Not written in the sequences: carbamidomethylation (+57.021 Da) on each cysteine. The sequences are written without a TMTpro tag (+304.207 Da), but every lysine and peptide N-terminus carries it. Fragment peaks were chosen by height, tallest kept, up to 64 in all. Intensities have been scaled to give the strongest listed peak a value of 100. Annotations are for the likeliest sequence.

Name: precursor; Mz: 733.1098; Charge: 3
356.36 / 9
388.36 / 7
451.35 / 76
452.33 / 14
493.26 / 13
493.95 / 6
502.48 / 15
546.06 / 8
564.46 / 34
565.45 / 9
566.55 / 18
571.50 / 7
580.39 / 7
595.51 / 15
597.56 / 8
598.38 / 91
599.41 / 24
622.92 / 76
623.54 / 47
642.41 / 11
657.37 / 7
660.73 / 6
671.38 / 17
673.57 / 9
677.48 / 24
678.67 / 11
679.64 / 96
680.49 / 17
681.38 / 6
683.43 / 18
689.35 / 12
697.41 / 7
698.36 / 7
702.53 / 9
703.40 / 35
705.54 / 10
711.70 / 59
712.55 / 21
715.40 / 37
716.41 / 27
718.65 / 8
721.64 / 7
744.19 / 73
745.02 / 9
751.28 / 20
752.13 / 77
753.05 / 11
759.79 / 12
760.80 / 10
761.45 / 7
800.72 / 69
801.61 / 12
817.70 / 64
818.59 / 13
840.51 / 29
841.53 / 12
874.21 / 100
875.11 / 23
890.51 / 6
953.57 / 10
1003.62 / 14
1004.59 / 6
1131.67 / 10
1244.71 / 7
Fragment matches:
  356.36 y3(2+)
  451.35 y1
  452.33 y1+i
  502.48 b7(2+)
  566.55 b8(2+)
  580.39 y2-H2O
  598.38 y2
  599.41 y2+i
  622.92 b9(2+)
  679.64 b10(2+)
  711.70 y3
  712.55 y3+i
  744.19 b11(2+)
  761.45 a5
  800.72 b12(2+)
  840.51 y4
  841.53 y4+i
  874.21 b13(2+)
  890.51 b6
  953.57 y5
  1003.62 b7
  1004.59 b7+i
  1131.67 b8
  1244.71 b9
Shortlist:
1. VNLTGTIQLLEIM(+15.99)K, probability 0.99
Mods: oxidation on M13 | Chemical formula: C86[13C]14H175N19[15N]4O28S | Calculated mass: 2196.3049 Da | Mass error: +1.2 ppm | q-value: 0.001 | Protein match: UDP-glucose 4-epimerase (GALE, Q14376) | Protein's organism: Homo sapiens | Observed mass: 2196.308 Da | Order not shown by the fragments: V1-T6

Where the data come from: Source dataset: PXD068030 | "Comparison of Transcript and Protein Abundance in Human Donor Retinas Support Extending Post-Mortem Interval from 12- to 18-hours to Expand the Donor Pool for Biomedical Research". The biological material was derived from Homo sapiens. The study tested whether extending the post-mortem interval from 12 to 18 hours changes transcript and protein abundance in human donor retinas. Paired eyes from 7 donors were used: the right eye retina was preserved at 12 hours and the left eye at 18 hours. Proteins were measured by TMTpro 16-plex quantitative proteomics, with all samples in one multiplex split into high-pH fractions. Conditions of this sample: material: retina (macular punch inferior to fovea); mixed in multiplex: post-mortem interval 12 h and 18 h, 7 donors; fraction: high pH fraction 33% acetonitrile. Proteolysis was carried out with trypsin. The fragmentation method was CID, and the measurements were made on Orbitrap Eclipse. Fragment m/z values are accurate only to about 0.5.